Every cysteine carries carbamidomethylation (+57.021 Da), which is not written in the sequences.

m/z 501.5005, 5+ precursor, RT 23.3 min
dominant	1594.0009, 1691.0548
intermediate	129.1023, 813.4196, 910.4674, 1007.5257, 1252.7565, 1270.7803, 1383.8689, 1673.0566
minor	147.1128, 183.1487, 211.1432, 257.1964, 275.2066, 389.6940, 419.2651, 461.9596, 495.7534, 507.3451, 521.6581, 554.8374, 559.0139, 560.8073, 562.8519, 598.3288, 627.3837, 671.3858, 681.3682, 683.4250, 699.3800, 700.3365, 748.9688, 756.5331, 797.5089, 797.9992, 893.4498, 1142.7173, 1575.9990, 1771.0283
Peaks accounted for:
ion	m/z
y14	1691.0548
y13	1594.0009
b7	813.4196
y11	1383.8689
y10	1270.7803
y14-H2O	1673.0566
y1-H2O	129.1023
y10-H2O	1252.7565
b9	1007.5257
b8	910.4674
y9	1142.7173
y13^2+	797.5089
y10-NH3^2+	627.3837
PI internal	211.1432
y13-H2O	1575.9990
y9-H2O^2+	562.8519
b8-NH3	893.4498
PI-CO internal	183.1487
b5	598.3288
b10^2+	560.8073
b9-NH3^2+	495.7534
y8^2+	507.3451
y11-H2O^2+	683.4250
y6	756.5331
y11^3+	461.9596
b6	699.3800
b12^2+	681.3682
y2	275.2066
a6	671.3858
y2-H2O	257.1964
y12^2+	748.9688
y1	147.1128
Putative peptide: LQREATNPPIIQEEKPKKKKK 99%
PTMs: none; Elemental formula: C111H195N33O32; Calculated monoisotopic mass: 2502.4646 Da; Cleavages seen: 12 of 20; From protein: Protein disulfide-isomerase A3 (Pdia3, P27773); Species: Mus musculus; Order not shown by the fragments: L1-A5, E14-K15, P16-K19

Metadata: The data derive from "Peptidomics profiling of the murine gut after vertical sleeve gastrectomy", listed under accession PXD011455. The material is from Mus musculus. The spectra come from peptides that were not subjected to protease digestion. MS instrument: Q Exactive.